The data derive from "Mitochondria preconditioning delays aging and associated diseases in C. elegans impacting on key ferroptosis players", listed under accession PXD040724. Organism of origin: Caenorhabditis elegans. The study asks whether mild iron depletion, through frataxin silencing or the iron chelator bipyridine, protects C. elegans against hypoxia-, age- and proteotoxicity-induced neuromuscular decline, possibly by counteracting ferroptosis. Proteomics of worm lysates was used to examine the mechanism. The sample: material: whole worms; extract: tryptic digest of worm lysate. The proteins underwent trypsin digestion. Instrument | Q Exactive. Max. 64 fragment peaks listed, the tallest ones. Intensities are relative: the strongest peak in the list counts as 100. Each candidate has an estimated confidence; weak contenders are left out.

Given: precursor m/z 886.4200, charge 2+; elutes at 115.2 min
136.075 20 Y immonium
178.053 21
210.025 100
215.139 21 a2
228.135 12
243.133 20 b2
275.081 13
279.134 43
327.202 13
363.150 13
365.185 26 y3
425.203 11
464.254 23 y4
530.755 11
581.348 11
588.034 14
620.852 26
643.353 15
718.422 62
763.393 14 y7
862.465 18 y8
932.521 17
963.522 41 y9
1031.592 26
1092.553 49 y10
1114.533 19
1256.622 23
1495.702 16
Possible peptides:
  IENC[Carbamidomethyl]YETVEAVVMSK - 0.99
Modifications: carbamidomethylation on C4
Molecular formula: C75H122N18O27S2
Precursor mass error: +4.9 ppm
Matched intensity: 33%
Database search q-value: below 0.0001
Species: Caenorhabditis elegans
Observed mass: 1770.825 Da